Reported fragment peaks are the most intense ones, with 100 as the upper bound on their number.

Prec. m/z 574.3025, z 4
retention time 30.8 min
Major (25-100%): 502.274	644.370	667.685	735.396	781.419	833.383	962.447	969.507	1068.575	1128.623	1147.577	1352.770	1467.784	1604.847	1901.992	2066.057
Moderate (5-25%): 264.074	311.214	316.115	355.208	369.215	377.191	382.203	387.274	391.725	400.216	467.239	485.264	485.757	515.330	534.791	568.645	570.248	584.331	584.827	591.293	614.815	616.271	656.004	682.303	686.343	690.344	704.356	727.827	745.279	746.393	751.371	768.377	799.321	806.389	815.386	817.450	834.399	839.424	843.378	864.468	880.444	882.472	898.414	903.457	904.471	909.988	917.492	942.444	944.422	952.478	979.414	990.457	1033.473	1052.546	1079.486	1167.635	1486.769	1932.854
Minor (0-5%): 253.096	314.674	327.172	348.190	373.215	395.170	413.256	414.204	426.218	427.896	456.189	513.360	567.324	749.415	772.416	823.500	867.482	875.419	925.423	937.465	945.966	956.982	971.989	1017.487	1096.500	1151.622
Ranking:
1) TKVM(+15.99)DVHDGKVVSTHEQVLR: 99%
Mods: oxidation on M4 | Monoisotopic mass: 2293.1849 Da | Mass error: -1.7 ppm | Matched intensity: 36% | Cleavages seen: 14 of 19 | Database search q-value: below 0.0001 | Protein match: Keratin, type I cytoskeletal 14 (KRT14, P02533) | Position in protein: 450-469 | Species: Homo sapiens | Neutral mass: 2293.181 Da | Residues the ladder does not order: T1-V3, G9-K10, V18-R20
What each peak is: {"644.370": "y5+", "1604.847": "y14+", "969.507": "y8+", "1467.784": "y13+", "781.419": "y6+", "1068.575": "y9+", "1352.770": "y12+", "515.330": "y4+", "882.472": "y7+", "568.645": "y15+++", "942.444": "b8+", "656.004": "y17+++", "864.468": "y7-H2O+", "534.791": "y9++", "690.344": "b6+", "1167.635": "y10+", "387.274": "y3+", "952.478": "y8-NH3+", "909.988": "y16++", "584.331": "y10++", "311.214": "b3-H2O+", "400.216": "internal DGKV", "485.264": "y8++", "925.423": "b8-NH3+", "945.966": "b17-NH3++", "414.204": "b7++"}

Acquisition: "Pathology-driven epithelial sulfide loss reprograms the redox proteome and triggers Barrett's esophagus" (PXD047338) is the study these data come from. The sample material stems from Homo sapiens. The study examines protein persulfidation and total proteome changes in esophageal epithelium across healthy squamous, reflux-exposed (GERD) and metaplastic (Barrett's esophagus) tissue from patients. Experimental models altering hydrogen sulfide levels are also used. Conditions of this sample: material: esophageal biopsy. The protein sample was treated with trypsin for digestion. Instrument | timsTOF Pro 2.